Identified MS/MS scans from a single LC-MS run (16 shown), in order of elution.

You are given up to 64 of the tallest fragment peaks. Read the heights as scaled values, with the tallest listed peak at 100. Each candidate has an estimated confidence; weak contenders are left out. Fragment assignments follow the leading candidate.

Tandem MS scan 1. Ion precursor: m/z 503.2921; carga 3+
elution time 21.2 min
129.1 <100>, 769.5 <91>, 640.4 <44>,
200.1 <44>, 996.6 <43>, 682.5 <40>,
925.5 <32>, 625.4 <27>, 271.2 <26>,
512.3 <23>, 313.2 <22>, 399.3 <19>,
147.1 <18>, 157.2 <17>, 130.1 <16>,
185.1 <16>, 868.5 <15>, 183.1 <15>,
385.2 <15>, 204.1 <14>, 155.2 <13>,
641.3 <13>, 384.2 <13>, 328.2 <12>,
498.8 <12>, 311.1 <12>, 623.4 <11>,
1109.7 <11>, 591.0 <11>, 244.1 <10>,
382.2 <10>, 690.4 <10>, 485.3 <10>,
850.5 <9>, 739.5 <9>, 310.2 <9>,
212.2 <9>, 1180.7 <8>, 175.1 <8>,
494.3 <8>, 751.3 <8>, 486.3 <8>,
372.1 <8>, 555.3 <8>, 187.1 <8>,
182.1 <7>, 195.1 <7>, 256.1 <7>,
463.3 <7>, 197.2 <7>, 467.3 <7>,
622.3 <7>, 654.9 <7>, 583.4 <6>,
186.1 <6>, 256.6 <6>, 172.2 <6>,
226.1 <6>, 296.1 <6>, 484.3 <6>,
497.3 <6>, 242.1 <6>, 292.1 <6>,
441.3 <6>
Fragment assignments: 129.1 [y1-H2O], 147.1 [y1], 172.2 [a2], 182.1 [b2-H2O], 183.1 [b2-NH3], 200.1 [b2], 204.1 [y2], 256.6 [b5 2+], 292.1 [b6 2+], 310.2 [b3-H2O], 311.1 [b3-NH3], 313.2 [y6 2+], 328.2 [b3], 372.1 [y4], 382.2 [b4-NH3], 385.2 [y8 2+], 399.3 [b4], 463.3 [y10 2+], 484.3 [a5], 494.3 [b5-H2O], 497.3 [precursor-H2O 3+], 498.8 [y11 2+], 512.3 [b5], 555.3 [y12 2+], 583.4 [b6], 591.0 [y13 2+], 623.4 [b7-NH3], 625.4 [y6], 640.4 [b7], 641.3 [b7 isotope], 654.9 [y14 2+], 682.5 [y7], 690.4 [y15 2+], 739.5 [b8], 769.5 [y8], 850.5 [y9-H2O], 868.5 [y9], 925.5 [y10], 996.6 [y11], 1109.7 [y12], 1180.7 [y13]
Top candidate: KAQAIAGVSGPRPAGK
Conf.: very high, 99%
Chemical formula: C65H114N22O19; Explained intensity: 77%

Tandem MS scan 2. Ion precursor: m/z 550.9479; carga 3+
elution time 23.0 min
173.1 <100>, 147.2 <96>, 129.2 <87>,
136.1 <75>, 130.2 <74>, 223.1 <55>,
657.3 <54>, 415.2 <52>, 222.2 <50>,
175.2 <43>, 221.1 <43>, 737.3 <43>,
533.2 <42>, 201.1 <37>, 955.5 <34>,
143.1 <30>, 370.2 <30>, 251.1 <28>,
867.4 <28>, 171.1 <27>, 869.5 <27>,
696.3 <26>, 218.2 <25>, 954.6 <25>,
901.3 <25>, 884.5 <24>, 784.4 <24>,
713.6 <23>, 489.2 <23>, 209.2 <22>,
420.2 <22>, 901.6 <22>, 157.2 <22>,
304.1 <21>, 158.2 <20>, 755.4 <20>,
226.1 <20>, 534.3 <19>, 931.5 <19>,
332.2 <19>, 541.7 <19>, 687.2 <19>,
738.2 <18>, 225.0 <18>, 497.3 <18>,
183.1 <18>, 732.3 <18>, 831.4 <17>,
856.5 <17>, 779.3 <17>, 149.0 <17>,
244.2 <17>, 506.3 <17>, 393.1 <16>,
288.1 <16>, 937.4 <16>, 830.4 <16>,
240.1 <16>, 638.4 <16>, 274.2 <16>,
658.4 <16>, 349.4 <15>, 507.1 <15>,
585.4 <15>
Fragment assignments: 129.2 [a1], 147.2 [y1], 349.4 [y6 2+], 393.1 [y7 2+], 657.3 [b6], 658.4 [b6 isotope], 696.3 [b13 2+], 784.4 [y7], 867.4 [b8], 954.6 [b9]
Top candidate: RPEGC(cam)GPISHQTAIK
Conf.: high, 90%
Chemical formula: C69H115N23O22S; Explained intensity: 21%

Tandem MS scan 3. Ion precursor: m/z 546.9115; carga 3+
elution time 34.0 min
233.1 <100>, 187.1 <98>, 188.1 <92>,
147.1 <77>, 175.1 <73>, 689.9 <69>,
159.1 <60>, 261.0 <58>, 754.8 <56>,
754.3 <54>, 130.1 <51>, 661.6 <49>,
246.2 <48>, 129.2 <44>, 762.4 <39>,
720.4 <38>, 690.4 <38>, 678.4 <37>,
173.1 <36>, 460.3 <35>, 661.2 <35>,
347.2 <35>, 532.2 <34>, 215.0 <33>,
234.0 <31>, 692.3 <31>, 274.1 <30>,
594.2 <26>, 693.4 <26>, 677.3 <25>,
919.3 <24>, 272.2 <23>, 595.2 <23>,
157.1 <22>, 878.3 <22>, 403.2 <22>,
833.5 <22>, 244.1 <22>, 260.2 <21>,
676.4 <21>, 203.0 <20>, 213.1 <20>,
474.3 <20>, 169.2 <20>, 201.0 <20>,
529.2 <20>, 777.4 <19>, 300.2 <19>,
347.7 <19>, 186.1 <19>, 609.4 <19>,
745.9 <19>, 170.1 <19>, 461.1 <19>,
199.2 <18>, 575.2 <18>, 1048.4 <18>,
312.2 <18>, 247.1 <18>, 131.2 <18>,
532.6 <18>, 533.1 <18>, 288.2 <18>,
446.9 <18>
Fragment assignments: 147.1 [y1], 233.1 [a2], 246.2 [y2], 261.0 [b2], 288.2 [y5 2+], 347.2 [y3], 460.3 [y4], 532.2 [b5-H2O], 532.6 [b10 2+], 689.9 [y13 2+], 690.4 [y6], 754.8 [y14 2+]
Top candidate: MESSDGRGEDDLTVK
Conf.: very high, 99%
Chemical formula: C64H107N19O29S; Explained intensity: 27%

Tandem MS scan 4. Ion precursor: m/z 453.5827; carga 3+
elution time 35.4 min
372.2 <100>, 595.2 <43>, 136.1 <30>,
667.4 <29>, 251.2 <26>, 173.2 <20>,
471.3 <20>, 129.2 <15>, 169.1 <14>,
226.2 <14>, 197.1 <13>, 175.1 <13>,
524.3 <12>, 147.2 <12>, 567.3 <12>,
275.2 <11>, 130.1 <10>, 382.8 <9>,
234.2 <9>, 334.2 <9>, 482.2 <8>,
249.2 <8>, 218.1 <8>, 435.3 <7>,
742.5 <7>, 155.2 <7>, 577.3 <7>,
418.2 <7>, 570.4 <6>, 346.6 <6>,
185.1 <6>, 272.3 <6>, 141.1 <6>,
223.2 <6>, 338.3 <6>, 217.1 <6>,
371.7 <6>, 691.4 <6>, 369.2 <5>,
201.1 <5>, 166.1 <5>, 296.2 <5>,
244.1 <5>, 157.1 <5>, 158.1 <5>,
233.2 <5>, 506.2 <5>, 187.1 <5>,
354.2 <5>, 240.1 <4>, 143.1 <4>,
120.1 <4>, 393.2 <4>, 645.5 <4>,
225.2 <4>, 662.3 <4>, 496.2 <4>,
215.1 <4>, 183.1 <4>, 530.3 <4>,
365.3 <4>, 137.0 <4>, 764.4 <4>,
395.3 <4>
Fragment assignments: 147.2 [y1], 201.1 [y2-NH3], 218.1 [y2], 223.2 [a2], 233.2 [b2-H2O], 251.2 [b2], 275.2 [y3], 334.2 [y7 2+], 338.3 [b3], 354.2 [y4-H2O], 372.2 [y4], 382.8 [y8 2+], 471.3 [y5], 506.2 [b5-H2O], 524.3 [b5], 567.3 [a6], 570.4 [y6], 577.3 [b6-H2O], 595.2 [b6], 667.4 [y7], 764.4 [y8]
Top candidate: LHSGEAPPVVPGAK
Conf.: very high, 99%
Chemical formula: C61H99N17O18; Explained intensity: 52%

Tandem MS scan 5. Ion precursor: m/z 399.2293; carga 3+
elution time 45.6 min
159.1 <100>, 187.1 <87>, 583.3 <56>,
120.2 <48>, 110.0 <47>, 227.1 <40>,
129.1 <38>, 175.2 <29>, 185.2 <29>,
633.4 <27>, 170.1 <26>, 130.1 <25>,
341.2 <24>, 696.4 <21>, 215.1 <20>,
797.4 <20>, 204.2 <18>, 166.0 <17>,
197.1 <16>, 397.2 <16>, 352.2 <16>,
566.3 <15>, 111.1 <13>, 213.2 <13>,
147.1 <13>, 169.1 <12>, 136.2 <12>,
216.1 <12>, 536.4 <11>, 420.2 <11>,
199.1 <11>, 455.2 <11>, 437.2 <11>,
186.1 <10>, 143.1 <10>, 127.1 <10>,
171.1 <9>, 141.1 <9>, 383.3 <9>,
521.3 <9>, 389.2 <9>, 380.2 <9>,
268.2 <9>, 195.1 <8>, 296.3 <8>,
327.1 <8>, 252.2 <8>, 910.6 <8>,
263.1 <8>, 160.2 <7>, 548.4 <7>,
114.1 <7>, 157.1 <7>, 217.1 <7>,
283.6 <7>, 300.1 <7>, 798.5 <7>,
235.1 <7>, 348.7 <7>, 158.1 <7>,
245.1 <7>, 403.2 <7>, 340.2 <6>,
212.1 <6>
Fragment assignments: 110.0 [imm(H)], 129.1 [y1-H2O], 147.1 [y1], 159.1 [a2], 169.1 [b2-H2O], 187.1 [b2], 204.2 [y2], 268.2 [b3-H2O], 341.2 [y3], 348.7 [y7 2+], 455.2 [y4], 566.3 [y6-NH3], 583.3 [y6], 696.4 [y7], 797.4 [y8], 798.5 [y8 isotope], 910.6 [y9]
Top candidate: VSVLTLGANHGK
Conf.: very high, 99%
Chemical formula: C52H90N16O16; Explained intensity: 44%

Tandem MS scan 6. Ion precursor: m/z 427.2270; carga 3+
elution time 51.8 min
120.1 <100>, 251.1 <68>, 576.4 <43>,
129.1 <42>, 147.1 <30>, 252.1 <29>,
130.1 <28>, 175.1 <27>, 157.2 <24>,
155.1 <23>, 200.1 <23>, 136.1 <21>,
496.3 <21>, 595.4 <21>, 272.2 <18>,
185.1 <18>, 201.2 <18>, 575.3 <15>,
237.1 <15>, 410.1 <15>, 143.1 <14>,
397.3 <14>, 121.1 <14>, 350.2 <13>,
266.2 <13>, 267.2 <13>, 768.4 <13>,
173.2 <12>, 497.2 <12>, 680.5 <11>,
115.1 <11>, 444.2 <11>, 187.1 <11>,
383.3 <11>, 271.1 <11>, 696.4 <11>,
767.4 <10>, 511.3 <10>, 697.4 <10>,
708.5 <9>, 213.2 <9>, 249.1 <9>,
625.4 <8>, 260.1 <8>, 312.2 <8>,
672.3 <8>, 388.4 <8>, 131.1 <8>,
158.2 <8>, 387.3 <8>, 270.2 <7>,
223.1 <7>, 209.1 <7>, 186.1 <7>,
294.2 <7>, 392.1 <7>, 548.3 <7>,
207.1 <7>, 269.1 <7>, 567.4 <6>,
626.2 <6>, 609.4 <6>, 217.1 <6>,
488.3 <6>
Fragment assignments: 175.1 [y1], 185.1 [b2], 294.2 [y2-H2O], 312.2 [y2], 383.3 [y3], 496.3 [y4], 548.3 [y11 2+], 625.4 [y5], 696.4 [y6], 767.4 [y7]
Top candidate: LAGAAEAAELAHR
Conf.: high, 90%
Chemical formula: C54H90N18O18; Explained intensity: 13%

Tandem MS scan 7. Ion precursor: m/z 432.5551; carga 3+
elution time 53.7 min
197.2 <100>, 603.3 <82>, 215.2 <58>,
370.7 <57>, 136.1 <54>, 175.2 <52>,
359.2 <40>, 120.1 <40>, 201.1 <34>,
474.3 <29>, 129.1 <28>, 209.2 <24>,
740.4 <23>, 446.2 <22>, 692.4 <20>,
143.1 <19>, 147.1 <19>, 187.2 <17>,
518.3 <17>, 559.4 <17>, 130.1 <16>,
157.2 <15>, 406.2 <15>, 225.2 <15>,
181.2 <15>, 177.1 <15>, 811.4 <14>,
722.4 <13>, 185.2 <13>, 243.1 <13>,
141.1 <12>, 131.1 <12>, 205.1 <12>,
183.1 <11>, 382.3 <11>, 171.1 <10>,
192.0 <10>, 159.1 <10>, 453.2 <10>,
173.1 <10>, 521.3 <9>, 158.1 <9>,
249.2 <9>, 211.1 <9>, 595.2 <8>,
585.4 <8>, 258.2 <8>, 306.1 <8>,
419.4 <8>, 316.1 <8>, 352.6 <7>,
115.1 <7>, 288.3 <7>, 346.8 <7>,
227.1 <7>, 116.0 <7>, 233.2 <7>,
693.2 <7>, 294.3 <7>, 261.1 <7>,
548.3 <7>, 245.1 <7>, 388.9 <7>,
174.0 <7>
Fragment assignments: 175.2 [y1], 215.2 [a2], 225.2 [b2-H2O], 243.1 [b2], 288.3 [y2], 359.2 [y3], 370.7 [y6 2+], 406.2 [y7 2+], 474.3 [y4], 603.3 [y5], 722.4 [y6-H2O], 740.4 [y6], 811.4 [y7]
Top candidate: ELELAHEDAIR
Conf.: very high, 99%
Chemical formula: C55H90N16O20; Explained intensity: 35%

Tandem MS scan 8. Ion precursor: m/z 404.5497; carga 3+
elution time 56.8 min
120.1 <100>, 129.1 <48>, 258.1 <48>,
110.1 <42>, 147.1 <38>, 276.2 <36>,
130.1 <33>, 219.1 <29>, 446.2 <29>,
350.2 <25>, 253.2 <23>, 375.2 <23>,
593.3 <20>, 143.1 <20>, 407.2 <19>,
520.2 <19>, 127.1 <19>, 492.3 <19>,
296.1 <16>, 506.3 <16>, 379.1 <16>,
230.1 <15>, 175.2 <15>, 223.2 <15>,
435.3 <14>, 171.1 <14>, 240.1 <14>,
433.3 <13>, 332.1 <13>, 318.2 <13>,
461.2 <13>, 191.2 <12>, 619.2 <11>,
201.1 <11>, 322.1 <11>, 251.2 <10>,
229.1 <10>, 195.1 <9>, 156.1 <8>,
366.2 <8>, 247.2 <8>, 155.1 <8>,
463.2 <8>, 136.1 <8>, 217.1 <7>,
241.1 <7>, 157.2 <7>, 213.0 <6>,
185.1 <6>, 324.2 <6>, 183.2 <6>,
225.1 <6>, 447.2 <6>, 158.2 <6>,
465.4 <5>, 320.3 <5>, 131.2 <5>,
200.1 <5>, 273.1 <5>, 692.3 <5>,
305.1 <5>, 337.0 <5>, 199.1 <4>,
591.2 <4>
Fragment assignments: 110.1 [imm(H)], 120.1 [imm(F)], 127.1 [a2], 129.1 [y1-H2O], 147.1 [y1], 155.1 [b2], 258.1 [y2-H2O], 276.2 [y2], 375.2 [y3], 379.1 [a4], 407.2 [b4], 446.2 [y4], 447.2 [y4 isotope], 520.2 [b5], 593.3 [y5], 692.3 [y6]
Top candidate: GPDHIVFAVEK
Conf.: very high, 99%
Chemical formula: C56H86N14O16; Explained intensity: 47%

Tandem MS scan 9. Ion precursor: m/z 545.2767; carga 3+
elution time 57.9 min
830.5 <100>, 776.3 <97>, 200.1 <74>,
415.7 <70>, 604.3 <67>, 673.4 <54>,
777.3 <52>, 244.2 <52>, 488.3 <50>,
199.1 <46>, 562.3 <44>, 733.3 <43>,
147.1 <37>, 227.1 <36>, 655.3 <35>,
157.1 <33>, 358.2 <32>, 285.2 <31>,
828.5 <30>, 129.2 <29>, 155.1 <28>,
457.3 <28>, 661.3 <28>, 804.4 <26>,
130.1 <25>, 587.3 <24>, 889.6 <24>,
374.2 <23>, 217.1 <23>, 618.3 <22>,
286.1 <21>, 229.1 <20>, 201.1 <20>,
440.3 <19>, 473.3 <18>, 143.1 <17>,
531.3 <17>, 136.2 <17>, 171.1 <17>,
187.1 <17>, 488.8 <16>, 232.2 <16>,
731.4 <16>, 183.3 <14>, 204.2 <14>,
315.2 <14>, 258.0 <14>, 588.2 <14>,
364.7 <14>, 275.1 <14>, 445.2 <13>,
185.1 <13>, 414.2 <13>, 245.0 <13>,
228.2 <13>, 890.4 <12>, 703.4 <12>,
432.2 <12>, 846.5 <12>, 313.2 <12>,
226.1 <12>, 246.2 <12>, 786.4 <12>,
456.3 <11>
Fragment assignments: 147.1 [y1], 229.1 [y4 2+], 244.2 [y2], 358.2 [y3], 415.7 [y7 2+], 457.3 [y4], 604.3 [y5], 673.4 [b7], 733.3 [y6], 804.4 [b8], 830.5 [y7]
Top candidate: LKETGGSMPEFVNPK
Conf.: very high, 99%
Chemical formula: C72H116N18O23S; Explained intensity: 30%

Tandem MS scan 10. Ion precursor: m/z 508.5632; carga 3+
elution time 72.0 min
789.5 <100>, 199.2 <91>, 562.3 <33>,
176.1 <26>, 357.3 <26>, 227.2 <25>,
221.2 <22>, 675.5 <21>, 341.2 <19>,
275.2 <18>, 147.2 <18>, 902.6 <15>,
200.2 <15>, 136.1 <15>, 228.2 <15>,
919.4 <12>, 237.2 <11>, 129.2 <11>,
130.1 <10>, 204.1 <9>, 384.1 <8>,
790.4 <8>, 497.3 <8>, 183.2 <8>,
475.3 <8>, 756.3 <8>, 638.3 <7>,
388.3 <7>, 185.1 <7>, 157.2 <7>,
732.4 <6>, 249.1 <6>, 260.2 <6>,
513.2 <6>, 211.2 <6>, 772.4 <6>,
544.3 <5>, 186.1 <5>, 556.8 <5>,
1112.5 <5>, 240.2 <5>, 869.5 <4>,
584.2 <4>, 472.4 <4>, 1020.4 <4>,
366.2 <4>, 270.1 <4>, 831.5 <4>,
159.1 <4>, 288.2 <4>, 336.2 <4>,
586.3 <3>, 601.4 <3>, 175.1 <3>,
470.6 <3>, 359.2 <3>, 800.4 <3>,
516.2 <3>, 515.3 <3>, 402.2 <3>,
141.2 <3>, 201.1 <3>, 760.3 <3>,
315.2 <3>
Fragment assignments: 129.2 [y1-H2O], 136.1 [imm(Y)], 147.2 [y1], 221.2 [a2], 249.1 [b2], 260.2 [y2], 357.3 [y3], 384.1 [a3], 472.4 [y4], 556.8 [y10 2+], 601.4 [y5], 638.3 [y11 2+], 732.4 [y6], 869.5 [y7], 1112.5 [y10]
Top candidate: FTYGDAHMEDPLK
Conf.: very high, 99%
Chemical formula: C68H98N16O22S; Explained intensity: 20%

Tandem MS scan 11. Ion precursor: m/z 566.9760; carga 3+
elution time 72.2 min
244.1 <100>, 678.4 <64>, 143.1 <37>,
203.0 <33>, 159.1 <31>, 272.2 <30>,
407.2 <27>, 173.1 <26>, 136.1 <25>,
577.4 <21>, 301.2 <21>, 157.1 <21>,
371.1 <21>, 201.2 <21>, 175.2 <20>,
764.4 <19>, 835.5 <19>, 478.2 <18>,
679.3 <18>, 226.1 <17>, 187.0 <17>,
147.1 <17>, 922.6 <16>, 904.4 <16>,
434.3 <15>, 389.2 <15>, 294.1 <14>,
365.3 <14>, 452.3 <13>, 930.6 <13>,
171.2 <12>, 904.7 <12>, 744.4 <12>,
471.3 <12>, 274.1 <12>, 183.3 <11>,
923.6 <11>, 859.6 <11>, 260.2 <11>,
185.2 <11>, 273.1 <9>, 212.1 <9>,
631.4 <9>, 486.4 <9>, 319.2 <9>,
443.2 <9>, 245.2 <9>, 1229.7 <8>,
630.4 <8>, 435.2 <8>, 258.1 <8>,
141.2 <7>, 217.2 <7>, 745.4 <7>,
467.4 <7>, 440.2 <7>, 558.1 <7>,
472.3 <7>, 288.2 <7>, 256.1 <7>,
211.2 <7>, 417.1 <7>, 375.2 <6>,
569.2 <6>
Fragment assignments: 136.1 [imm(Y)], 143.1 [a2], 147.1 [y1], 171.2 [b2], 226.1 [y2-H2O], 244.1 [y2], 389.2 [y3-H2O or y7 2+], 407.2 [y3], 443.2 [a4], 471.3 [b4], 478.2 [y4], 577.4 [y5], 678.4 [y6], 679.3 [y6 isotope], 764.4 [b7], 835.5 [b8], 922.6 [b9], 923.6 [b9 isotope]
Top candidate: GIYHPPVASVTVAYPK
Conf.: very high, 99%
Chemical formula: C81H123N19O21; Explained intensity: 44%

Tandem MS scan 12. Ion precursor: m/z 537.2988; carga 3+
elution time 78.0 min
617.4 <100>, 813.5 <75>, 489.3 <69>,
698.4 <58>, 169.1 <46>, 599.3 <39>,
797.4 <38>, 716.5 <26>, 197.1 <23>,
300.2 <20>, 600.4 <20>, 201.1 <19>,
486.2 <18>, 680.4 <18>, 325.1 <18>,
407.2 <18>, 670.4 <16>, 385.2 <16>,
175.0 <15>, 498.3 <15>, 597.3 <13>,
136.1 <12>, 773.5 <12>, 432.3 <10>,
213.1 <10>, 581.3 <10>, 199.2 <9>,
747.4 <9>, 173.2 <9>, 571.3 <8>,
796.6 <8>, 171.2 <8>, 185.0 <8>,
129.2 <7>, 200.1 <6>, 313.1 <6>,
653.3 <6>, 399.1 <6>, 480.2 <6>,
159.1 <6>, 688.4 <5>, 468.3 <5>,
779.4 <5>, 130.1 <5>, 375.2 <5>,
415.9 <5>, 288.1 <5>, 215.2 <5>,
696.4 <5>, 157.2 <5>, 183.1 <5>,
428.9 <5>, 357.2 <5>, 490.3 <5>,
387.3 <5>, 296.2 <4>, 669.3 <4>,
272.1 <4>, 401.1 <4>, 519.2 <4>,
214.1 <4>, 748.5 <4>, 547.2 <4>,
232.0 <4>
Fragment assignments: 171.2 [a2], 175.0 [y1], 199.2 [b2], 272.1 [a3], 288.1 [y2], 300.2 [b3], 375.2 [y3], 407.2 [y8 2+], 432.3 [y4], 468.3 [b5-H2O], 486.2 [b5], 489.3 [y5], 490.3 [y5 isotope], 571.3 [a6], 599.3 [b6], 600.4 [b6 isotope], 617.4 [y6], 670.4 [a7], 680.4 [b7-H2O], 698.4 [b7], 716.5 [y7], 797.4 [b8], 813.5 [y8]
Top candidate: TPTGELVVPVQGGSLR
Conf.: very high, 99%
Chemical formula: C70H120N20O23; Explained intensity: 62%

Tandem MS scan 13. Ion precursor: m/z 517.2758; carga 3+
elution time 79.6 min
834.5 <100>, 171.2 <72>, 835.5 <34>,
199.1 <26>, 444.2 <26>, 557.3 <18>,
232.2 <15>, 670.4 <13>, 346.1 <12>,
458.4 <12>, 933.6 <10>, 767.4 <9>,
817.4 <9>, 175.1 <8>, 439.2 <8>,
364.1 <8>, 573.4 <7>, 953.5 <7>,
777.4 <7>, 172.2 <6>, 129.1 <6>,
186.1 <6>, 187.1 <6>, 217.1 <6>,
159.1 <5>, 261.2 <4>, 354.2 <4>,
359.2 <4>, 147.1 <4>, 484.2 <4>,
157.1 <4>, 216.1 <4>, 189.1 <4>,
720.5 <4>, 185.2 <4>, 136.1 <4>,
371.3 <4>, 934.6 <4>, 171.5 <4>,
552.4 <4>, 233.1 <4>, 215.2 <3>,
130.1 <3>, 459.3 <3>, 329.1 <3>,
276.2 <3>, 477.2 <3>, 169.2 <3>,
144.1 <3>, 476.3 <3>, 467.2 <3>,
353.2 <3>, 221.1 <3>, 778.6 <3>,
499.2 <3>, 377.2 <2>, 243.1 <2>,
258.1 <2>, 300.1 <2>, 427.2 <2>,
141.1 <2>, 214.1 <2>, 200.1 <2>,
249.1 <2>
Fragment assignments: 136.1 [imm(Y)], 147.1 [y1], 186.1 [b2], 215.2 [a3], 243.1 [b3], 276.2 [y2], 353.2 [b4-H2O], 354.2 [b4-NH3], 371.3 [b4], 439.2 [y3], 467.2 [b5-NH3], 484.2 [b5], 552.4 [y4], 767.4 [y6], 953.5 [y8]
Top candidate: ANGQIISVSQIYEK
Conf.: high, 90%
Chemical formula: C68H112N18O23; Explained intensity: 12%

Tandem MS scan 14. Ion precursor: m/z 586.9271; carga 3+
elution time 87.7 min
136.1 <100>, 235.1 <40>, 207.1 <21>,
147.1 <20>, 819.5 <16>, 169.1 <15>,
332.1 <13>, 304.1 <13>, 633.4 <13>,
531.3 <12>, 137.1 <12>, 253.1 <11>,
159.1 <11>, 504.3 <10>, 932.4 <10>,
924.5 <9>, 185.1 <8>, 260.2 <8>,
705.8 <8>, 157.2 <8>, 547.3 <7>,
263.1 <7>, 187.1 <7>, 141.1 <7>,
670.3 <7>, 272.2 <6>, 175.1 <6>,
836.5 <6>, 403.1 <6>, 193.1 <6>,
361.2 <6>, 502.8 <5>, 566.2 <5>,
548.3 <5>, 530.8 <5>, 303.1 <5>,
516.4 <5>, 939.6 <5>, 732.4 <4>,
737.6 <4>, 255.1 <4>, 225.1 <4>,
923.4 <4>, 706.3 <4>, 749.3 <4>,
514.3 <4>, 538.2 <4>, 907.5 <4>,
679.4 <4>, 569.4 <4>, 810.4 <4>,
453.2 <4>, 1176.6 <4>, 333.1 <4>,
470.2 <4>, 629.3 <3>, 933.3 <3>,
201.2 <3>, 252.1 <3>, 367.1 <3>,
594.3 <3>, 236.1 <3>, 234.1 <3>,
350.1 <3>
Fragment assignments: 136.1 [imm(Y)], 147.1 [y1], 159.1 [imm(W)], 169.1 [b2-H2O], 187.1 [b2], 260.2 [y2], 332.1 [b3-H2O or y5 2+], 350.1 [b3], 361.2 [y3], 403.1 [b4-H2O], 530.8 [y8 2+], 547.3 [y4], 566.2 [b5-H2O], 836.5 [b7], 923.4 [y7], 932.4 [b8-H2O], 933.3 [b8-H2O isotope]
Top candidate: EGYAYDHNFDWTLK
Conf.: very high, 99%
Chemical formula: C82H107N19O25; Explained intensity: 41%

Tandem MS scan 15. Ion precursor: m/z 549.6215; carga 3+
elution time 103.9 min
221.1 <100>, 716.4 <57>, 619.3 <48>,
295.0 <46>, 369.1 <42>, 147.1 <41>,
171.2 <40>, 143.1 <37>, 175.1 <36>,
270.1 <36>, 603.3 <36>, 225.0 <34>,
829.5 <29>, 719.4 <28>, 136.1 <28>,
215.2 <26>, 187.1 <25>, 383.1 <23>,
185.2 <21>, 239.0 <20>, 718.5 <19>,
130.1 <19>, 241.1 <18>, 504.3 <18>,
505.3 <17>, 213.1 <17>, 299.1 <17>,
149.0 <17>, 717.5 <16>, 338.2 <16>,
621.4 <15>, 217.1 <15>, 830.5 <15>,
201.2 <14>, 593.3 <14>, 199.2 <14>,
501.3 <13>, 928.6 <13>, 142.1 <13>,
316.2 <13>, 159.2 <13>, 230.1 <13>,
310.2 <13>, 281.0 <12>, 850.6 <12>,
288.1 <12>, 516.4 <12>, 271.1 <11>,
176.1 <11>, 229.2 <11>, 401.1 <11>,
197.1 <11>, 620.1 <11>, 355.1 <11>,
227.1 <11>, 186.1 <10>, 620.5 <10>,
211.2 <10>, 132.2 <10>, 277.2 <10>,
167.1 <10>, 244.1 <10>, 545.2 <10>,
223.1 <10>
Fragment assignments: 175.1 [y1], 187.1 [a2], 197.1 [b2-H2O], 215.2 [b2], 310.2 [y5 2+ or b3-H2O], 504.3 [y4], 516.4 [a5], 619.3 [y5], 718.5 [y6]
Top candidate: ITLTDAASGVVDTIDR
Conf.: high, 90%
Chemical formula: C69H119N19O27; Explained intensity: 16%

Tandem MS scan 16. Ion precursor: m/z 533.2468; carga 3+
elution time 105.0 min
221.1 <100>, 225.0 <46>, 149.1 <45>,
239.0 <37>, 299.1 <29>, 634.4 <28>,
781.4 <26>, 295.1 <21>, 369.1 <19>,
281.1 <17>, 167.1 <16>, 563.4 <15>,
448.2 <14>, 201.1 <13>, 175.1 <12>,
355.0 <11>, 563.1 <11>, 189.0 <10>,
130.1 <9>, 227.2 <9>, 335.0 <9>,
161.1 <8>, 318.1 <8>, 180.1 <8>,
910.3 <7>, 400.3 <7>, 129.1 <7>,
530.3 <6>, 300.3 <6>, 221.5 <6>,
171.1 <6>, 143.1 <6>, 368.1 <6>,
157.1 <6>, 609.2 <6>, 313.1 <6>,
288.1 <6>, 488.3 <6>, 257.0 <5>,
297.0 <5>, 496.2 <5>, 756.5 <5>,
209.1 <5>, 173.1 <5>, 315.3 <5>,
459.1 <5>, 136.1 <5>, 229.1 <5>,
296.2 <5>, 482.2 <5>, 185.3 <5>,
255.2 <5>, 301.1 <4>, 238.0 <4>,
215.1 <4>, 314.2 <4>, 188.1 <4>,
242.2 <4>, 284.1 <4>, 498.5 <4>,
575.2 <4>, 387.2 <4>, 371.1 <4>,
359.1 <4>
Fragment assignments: 157.1 [y1-H2O], 161.1 [a2], 171.1 [b2-H2O], 175.1 [y1], 189.0 [b2], 225.0 [y3 2+], 288.1 [b3], 318.1 [y2-NH3 or y5 2+], 335.0 [y2], 448.2 [y3], 563.4 [y4], 575.2 [b6], 634.4 [y5], 781.4 [y6], 910.3 [y7]
Top candidate: GMVESAIEFADIC(cam)R
Conf.: very high, 99%
Chemical formula: C67H108N18O23S2; Explained intensity: 28%

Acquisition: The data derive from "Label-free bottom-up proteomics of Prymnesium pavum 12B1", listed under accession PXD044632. Material from Prymnesium parvum was analysed. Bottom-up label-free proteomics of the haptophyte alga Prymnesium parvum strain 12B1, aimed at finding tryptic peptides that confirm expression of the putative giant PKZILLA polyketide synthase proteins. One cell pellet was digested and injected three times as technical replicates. Sample details: strain: 12B1; material: lyophilized cell pellet; extract: tryptic peptides (urea/SDS lysate). Digested with trypsin. Note that the data were acquired on Orbitrap Fusion with HCD fragmentation. Fragment masses are of low resolution, good to about 0.5 m/z.